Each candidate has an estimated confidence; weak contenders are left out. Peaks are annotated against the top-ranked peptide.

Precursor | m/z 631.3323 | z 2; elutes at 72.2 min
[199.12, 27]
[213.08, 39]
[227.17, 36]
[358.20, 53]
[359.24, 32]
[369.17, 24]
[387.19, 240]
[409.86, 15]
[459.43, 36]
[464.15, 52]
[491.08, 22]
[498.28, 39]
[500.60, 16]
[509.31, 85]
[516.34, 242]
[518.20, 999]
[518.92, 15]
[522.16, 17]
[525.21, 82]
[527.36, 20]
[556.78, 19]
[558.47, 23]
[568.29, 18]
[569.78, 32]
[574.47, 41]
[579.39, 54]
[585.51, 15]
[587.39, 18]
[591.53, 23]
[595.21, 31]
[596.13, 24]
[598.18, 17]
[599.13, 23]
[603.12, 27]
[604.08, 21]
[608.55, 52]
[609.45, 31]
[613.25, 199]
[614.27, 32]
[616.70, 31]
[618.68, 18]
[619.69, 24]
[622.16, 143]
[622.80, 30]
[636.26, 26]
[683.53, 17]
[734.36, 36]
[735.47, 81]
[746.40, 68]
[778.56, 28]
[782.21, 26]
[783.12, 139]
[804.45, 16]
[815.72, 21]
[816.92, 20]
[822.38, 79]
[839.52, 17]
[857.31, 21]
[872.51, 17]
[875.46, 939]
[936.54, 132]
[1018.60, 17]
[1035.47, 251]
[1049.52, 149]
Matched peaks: y4 at 464.15 | y5 at 579.39 | y6 at 636.26 | y7 at 735.47 | y8 at 822.38 | y9 at 936.54 | y10 at 1049.52 | y10++ at 525.21 | b2 at 213.08 | b5 at 527.36 | y10-H2O++ at 516.34 | b5-H2O at 509.31 | precursor-H2O++ at 622.16
Best candidate: LVINSVGDMASR
Reliability: very high, 99%
Other possibilities: none
Formula: C52H92N16O18S; Monoisotopic mass: 1260.6496 Da; Mass error: +0.3 ppm; Intensity explained: 23%; From protein: Histidine--tRNA ligase (hisS, A6QHH3); Residues: 161-172; Taxon: Staphylococcus aureus; Observed mass: 1260.650 Da

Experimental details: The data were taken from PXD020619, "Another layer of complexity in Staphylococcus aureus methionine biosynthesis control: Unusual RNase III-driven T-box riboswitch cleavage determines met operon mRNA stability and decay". The origin of the sample is Staphylococcus aureus subsp. aureus str. Newman. Enzymatic digestion was performed using trypsin. Dissociation method: CID. The fragment scans are low resolution (about ±0.5 m/z).